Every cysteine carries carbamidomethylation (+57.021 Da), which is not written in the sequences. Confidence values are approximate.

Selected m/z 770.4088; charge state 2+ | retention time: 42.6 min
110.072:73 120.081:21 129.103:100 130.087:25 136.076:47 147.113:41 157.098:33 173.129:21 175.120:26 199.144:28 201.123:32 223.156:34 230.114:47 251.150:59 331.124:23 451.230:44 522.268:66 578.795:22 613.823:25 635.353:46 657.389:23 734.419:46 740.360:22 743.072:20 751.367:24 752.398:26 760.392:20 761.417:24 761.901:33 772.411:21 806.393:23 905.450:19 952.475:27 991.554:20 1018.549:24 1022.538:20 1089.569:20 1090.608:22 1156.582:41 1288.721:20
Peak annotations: 806.393 y7, 905.450 y8 +V, 1018.549 y9 +I, 1089.569 y10 +A, 613.823 y11++ +H, 451.230 b4, 522.268 b5 +A, 635.353 b6 +I, 734.419 b7 +V, 991.554 b9 +KE, 1090.608 b10 +V, 331.124 y3-H2O, 199.144 a2, 761.901 parent-NH3++, 110.072 imm. H
Shortlist:
1. [+26.0157]-VTSHAIVKEVTQSD, more likely than not
Measured neutral mass: 1538.803 Da

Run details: Organisms in this study: Homo sapiens and Mus musculus. The study maps the composition of the excitatory synapse by proteomics of postsynaptic density (PSD) preparations from human iPSC-derived induced neurons and third-trimester fetal human cortex. It also maps the interactors of the neurodevelopmental disorder proteins CUL3 and DDX3X by immunoprecipitation from adult mouse cortex, with IgG as control. Sample conditions: strain: hiPSC-derived induced neurons; material: induced neurons; time: 3 weeks; extract: postsynaptic density fraction. Proteins were cut into peptides with trypsin. Run on Q Exactive, fragmented with HCD.